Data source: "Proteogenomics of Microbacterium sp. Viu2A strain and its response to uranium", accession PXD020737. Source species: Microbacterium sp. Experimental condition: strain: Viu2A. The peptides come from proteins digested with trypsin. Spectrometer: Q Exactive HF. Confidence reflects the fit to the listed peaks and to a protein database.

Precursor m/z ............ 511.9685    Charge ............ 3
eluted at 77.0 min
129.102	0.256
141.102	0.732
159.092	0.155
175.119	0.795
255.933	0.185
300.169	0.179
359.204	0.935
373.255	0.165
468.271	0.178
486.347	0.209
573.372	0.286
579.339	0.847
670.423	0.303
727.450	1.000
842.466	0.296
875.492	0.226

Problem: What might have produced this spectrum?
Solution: RFFKIDGPSIVVR [very high, 99%]

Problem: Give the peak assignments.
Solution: y(1) +R at 175.119, y(3) +VV at 373.255, y(4) +I at 486.347, y(5) +S at 573.372, y(6) +P at 670.423, y(7) +G at 727.450, y(8) +D at 842.466, b(4) at 579.339

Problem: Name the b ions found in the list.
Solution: b4.

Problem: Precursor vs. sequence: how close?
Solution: From the calculated m/z, 511.9682, an error of +0.6 ppm follows.

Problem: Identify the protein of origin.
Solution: Pyruvate dehydrogenase (Acetyl-transferring), homodimeric type (aceE, A0ACD4BAR4, Microbacterium maritypicum), residues 856 to 868; the same sequence is also encoded elsewhere (other genes: 1).

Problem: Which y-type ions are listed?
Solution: y1, y3, y4, y5, y6, y7 and y8.